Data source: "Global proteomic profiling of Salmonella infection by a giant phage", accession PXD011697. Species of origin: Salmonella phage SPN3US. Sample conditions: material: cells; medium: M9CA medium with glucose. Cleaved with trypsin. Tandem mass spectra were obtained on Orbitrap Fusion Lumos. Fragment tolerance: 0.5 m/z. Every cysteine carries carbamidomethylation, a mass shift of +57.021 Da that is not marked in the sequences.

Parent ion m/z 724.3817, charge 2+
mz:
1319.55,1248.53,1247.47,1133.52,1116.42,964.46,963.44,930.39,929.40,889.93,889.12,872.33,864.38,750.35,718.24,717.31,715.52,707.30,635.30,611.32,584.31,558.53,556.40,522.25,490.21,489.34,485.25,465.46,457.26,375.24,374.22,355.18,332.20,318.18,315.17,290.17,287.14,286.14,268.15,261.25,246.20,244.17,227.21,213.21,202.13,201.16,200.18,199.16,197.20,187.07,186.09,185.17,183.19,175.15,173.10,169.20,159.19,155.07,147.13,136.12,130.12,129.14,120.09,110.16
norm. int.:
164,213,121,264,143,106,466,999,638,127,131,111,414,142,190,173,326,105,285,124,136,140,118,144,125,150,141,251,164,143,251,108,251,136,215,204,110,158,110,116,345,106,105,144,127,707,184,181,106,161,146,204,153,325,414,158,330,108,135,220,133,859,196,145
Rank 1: KAN[Deamidated]GLVNDIFEAR, near certain
PTMs: deamidation on N3
Elemental formula: C63H102N18O21
Theoretical neutral mass: 1446.7467 Da
Error: +1.5 ppm
Neutral mass: 1446.749 Da
Marked peaks: 120.09 is immonium F; 175.15 is y1; 200.18 is b2; 246.20 is y2; 315.17 is b3; 355.18 is b4-NH3; 457.26 is a5; 485.25 is b5; 522.25 is y4; 584.31 is b6; 635.30 is y5; 715.52 is precursor-H2O++; 750.35 is y6; 864.38 is y7; 963.44 is y8; 964.46 is y8 M+1; 1133.52 is y10; 1248.53 is y11; 1319.55 is y12